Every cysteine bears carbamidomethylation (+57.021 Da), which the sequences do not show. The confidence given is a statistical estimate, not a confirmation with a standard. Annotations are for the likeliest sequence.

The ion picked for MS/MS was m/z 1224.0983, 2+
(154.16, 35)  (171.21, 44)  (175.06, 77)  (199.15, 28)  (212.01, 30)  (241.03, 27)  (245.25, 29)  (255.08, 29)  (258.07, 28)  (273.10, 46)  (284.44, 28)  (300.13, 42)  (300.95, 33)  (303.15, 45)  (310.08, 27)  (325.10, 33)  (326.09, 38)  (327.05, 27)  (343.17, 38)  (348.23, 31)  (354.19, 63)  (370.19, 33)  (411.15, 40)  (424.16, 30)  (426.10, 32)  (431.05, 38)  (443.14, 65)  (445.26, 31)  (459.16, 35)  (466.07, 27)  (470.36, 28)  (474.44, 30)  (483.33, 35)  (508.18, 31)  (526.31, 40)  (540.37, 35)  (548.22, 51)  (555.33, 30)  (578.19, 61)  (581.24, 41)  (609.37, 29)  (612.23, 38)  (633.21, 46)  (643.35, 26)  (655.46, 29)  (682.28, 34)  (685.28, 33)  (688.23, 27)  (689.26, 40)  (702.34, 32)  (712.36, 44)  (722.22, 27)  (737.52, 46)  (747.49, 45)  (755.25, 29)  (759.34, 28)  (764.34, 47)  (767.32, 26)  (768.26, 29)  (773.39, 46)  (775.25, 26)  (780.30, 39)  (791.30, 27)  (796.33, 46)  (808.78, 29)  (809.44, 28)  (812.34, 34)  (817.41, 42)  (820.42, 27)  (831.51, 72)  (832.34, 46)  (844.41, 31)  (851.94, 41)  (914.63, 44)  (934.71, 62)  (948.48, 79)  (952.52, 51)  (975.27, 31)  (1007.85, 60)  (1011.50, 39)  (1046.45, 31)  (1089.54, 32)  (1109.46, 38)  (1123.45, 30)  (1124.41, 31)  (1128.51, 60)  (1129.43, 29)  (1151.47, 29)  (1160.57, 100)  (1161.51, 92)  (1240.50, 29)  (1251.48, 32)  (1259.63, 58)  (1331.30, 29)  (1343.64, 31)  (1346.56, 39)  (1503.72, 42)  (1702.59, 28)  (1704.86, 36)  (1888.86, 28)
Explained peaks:
ion	m/z
y1	175.06
y3	303.15
y5	445.26
y8	831.51
y11	1160.57
y12	1259.63
y14	1503.72
y15++	808.78
y18	1888.86
b2	245.25
y8 13C	832.34
y11 13C	1161.51
Rank 1: MLQADGQSLEDVSLELWSAAAGR
Confidence in the match: 0.90
Modifications: none
Molecular formula: C104H167N29O37S
Calculated monoisotopic mass: 2446.1798 Da
Error: +0.9 ppm
Share of listed intensity explained: 17%
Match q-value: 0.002
Source protein: D-alanine--D-alanine ligase (Tery_2971, Q110E5)
Location: 327-349
Protein's organism: Trichodesmium erythraeum
Observed mass: 2446.182 Da
Order not shown by the fragments: M1-L2, Q3-D5, G6-S8, E10-D11, S13-E15, L16-S18, A21-G22

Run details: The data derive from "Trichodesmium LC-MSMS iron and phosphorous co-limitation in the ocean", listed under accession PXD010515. Source organism: Trichodesmium erythraeum IMS101. Conditions of this sample: strain: IMS101. Protease: trypsin. The instrument was Orbitrap Fusion. The fragment scans are low resolution (about ±0.5 m/z).